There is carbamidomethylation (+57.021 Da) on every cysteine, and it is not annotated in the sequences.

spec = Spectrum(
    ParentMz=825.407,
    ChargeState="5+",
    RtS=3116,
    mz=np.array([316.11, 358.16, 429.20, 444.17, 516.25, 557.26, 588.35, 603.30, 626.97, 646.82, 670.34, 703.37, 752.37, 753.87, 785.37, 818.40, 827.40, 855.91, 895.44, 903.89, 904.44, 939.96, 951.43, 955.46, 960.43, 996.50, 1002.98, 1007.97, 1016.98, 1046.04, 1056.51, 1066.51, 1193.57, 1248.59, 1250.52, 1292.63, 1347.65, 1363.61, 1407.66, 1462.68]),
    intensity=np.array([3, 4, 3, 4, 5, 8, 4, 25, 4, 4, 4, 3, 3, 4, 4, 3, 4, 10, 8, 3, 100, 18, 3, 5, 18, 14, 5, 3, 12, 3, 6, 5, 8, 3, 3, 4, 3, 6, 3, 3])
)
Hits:
#1 IDEAGAIDPDAASHVVEGDGLVLAPGFVDVHTHDDTNVVR, 99%
Mods: none
Chemical formula: C178H276N50O63
Matched intensity: 93%
Bond coverage: 23 of 39
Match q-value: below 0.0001
From protein: D-aminoacylase (H16_B1209, Q0K1X5)
Position in protein: 37-76
Residues the ladder does not order: I1-E3, G5-A6, P9-H14, V16-G20, T36-R40
Peak identities:
316.11,internal DEA
358.16,b3
429.20,b4
516.25,internal PGFVD
557.26,b6
588.35,y5
603.30,y16^3
626.97,y17^3
646.82,y11^2
670.34,b7
703.37,y6
753.87,y13^2
785.37,b8
818.40,y7
827.40,y14^2
855.91,y15^2
895.44,y16-H2O^2
904.44,y16^2
939.96,y17^2
951.43,b20-H2O^2
955.46,y8
960.43,b20^2
996.50,y18^2
1007.97,b21-H2O^2
1016.98,b21^2
1046.04,y19^2
1056.51,y9
1066.51,b22^2
1193.57,y10
1292.63,y11
1363.61,b14
1407.66,y12
1462.68,b15

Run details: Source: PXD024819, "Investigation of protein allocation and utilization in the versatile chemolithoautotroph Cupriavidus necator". Sample: Cupriavidus necator H16. Experimental condition: strain: H16 (DSM 428); genome: GCA_000009285.2; material: whole cells; setting: chemostat steady state; medium: minimal medium, ammonium limitation (fructose carbon source); dilution rate: 0.25 per hour. Enzymatic digestion was performed using trypsin. The instrument was Q Exactive HF, and the fragmentation method was HCD.